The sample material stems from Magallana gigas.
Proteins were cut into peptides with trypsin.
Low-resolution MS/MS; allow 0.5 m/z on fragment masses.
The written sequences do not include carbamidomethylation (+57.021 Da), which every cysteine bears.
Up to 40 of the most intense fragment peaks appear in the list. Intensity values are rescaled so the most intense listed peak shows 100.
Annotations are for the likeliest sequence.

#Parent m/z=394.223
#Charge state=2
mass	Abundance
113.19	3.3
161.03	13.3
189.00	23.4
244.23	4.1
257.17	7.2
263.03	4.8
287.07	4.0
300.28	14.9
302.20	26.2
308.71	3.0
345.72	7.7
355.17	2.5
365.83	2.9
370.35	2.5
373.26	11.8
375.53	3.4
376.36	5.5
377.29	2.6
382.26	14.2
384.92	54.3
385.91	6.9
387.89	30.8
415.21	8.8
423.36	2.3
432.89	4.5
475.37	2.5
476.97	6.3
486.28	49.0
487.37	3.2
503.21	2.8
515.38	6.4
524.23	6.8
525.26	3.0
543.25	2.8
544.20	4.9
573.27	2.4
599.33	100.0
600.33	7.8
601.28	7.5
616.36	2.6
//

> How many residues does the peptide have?
The peptide is 7 residues long.

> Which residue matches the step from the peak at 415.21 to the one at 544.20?
The two peaks differ by 128.99; this matches glutamate (E), residue mass 129.04.

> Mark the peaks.
244.23 is y2 +PK | 373.26 is y3 +E | 486.28 is y4 +I | 599.33 is y5 +L | 300.28 is y5 2+ | 189.00 is b2 +GM | 302.20 is b3 +L | 415.21 is b4 +I | 544.20 is b5 +E | 355.17 is y3-H2O | 161.03 is a2 | 384.92 is p-H2O 2+ | 487.37 is y4 isotope | 600.33 is y5 isotope

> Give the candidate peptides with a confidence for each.
- GMLIEPK, probability 99%

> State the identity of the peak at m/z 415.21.
m/z 415.21 is labelled b4, which refers to the first 4 residues (GMLI), charge 1+.

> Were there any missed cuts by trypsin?
No missed sites.

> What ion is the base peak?
m/z 599.33, ion y5, the last 5 residues (LIEPK), charge 1+.